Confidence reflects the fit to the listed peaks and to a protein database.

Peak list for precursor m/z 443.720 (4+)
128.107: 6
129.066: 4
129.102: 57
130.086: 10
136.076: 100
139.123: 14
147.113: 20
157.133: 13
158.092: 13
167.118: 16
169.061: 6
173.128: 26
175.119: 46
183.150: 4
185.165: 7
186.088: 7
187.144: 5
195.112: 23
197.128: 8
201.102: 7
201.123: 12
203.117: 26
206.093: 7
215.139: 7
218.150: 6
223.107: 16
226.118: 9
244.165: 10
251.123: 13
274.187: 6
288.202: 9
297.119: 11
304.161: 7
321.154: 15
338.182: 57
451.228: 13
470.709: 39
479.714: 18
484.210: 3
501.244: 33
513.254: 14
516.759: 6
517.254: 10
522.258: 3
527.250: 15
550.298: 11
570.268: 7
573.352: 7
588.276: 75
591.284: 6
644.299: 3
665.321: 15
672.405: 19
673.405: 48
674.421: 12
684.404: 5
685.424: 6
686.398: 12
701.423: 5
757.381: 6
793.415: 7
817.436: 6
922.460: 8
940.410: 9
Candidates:
  EGQKEDRDILSYYR: 0.99
Theoretical neutral mass: 1770.8537 Da | Bond coverage: 6 of 13 | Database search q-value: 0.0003 | From protein: Inositol 1,4,5-trisphosphate-gated calcium channel ITPR1 (Itpr1, P11881) | Position in protein: 721-734
Marked peaks:
128.107: 6 "?"
129.066: 4 "?"
129.102: 57 "?"
130.086: 10 "?"
136.076: 100 "immonium Y"
139.123: 14 "?"
147.113: 20 "?"
157.133: 13 "?"
158.092: 13 "y1-NH3"
167.118: 16 "?"
169.061: 6 "b2-H2O"
173.128: 26 "internal-LS-CO"
175.119: 46 "y1"
183.150: 4 "?"
185.165: 7 "?"
186.088: 7 "internal-GQ"
187.144: 5 "?"
195.112: 23 "?"
197.128: 8 "?"
201.102: 7 "?"
201.123: 12 "internal-LS"
203.117: 26 "?"
206.093: 7 "?"
215.139: 7 "?"
218.150: 6 "?"
223.107: 16 "?"
226.118: 9 "?"
244.165: 10 "?"
251.123: 13 "y3++"
274.187: 6 "?"
288.202: 9 "?"
297.119: 11 "b3-H2O"
304.161: 7 "?"
321.154: 15 "y2-NH3"
338.182: 57 "y2"
451.228: 13 "?"
470.709: 39 "b8-H2O++"
479.714: 18 "b8++"
484.210: 3 "?"
501.244: 33 "y3"
513.254: 14 "?"
516.759: 6 "?"
517.254: 10 "?"
522.258: 3 "?"
527.250: 15 "b9-H2O++"
550.298: 11 "?"
570.268: 7 "y4-H2O"
573.352: 7 "?"
588.276: 75 "y4"
591.284: 6 "?"
644.299: 3 "?"
665.321: 15 "y10++"
672.405: 19 "?"
673.405: 48 "?"
674.421: 12 "?"
684.404: 5 "?"
685.424: 6 "?"
686.398: 12 "?"
701.423: 5 "?"
757.381: 6 "?"
793.415: 7 "?"
817.436: 6 "?"
922.460: 8 "?"
940.410: 9 "b8-H2O"

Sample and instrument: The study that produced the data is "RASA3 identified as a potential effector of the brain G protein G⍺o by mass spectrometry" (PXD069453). Sample origin: Mus musculus. Recorded for this sample: material: whole brain lysate immunoprecipitate; treatment: anti-Gαo IP, GDP; dose: 100 µM nucleotide; extract: gel plug in-gel tryptic digest. The proteins underwent trypsin digestion. The data come from Q Exactive Plus.